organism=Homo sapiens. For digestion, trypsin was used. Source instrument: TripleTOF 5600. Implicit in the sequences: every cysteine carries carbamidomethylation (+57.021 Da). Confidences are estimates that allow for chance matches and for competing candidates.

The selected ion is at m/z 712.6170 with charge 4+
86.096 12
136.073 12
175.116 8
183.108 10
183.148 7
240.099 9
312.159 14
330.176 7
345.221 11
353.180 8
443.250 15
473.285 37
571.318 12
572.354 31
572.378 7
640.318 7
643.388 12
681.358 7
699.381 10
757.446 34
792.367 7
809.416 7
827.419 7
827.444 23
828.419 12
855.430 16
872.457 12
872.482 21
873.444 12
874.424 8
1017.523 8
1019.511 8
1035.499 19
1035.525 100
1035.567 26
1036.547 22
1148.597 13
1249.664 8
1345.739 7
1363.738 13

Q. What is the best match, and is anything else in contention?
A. VTELQQQPLCTSVNTIYDNAVQGLR
Confidence: 99%

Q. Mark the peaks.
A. 86.096: immonium L/I; 136.073: immonium Y; 175.116: y1; 312.159: b3-H2O; 345.221: y3; 443.250: b4; 473.285: y4; 571.318: b5; 572.354: y5; 643.388: y6; 681.358: b6-H2O; 757.446: y7; 809.416: b7-H2O; 827.419: b7; 855.430: y8-NH3; 872.457: y8; 1017.523: y9-H2O; 1035.525: y9; 1148.597: y10; 1249.664: y11

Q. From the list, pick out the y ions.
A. y1, y3, y4, y5, y6, y7, y8, y9, y10 and y11.